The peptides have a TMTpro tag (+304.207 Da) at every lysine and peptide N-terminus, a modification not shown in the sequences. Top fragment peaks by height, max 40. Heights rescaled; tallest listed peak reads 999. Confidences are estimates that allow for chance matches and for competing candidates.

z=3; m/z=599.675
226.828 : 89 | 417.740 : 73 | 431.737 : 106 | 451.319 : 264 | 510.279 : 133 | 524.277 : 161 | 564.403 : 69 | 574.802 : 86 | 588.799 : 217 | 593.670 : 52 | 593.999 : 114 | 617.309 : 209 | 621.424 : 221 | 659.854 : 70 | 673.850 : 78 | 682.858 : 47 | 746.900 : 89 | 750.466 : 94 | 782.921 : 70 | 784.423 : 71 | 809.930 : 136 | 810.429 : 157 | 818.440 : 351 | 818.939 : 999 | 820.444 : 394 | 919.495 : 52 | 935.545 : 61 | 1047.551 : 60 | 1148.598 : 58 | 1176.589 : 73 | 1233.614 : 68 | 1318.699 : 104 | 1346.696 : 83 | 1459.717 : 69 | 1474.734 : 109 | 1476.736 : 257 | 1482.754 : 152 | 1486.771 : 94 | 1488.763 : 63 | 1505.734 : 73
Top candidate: RASNEGQEGLK
Confidence: very strong
PTMs: only the fixed ones | Formula: C63[13C]14H131N19[15N]4O25 | Calculated monoisotopic mass: 1796.0038 Da | Matched intensity: 39% | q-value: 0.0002 | Protein match: Enoyl-CoA hydratase/isomerase family protein (Bd3579, Q6MHG6) | Taxon: Bdellovibrio bacteriovorus | Observed mass: 1796.003 Da
Marked peaks:
* 431.737 = b5++
* 451.319 = y1+
* 524.277 = b7++
* 564.403 = y2+
* 588.799 = b8++
* 593.670 = precursor-H2O+++
* 593.999 = precursor-NH3+++
* 617.309 = b9++
* 621.424 = y3+
* 659.854 = y10-H2O++
* 673.850 = b10++
* 750.466 = y4+
* 919.495 = b6+
* 935.545 = y6+
* 1047.551 = b7+
* 1148.598 = a8+
* 1176.589 = b8+
* 1233.614 = b9+
* 1318.699 = y10-H2O+
* 1346.696 = b10+

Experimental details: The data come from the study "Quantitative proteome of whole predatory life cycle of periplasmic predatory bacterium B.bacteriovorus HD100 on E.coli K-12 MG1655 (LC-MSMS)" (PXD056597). Sample species: Bdellovibrio bacteriovorus HD100. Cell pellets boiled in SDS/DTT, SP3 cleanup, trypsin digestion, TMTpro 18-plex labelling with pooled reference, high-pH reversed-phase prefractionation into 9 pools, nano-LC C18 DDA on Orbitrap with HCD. The sample: strain: HD100 and K-12 MG1655; material: cell pellet; genotype: wild type; medium: Ca/HEPES buffer. Digestion: trypsin. Data were collected on Orbitrap Fusion Lumos.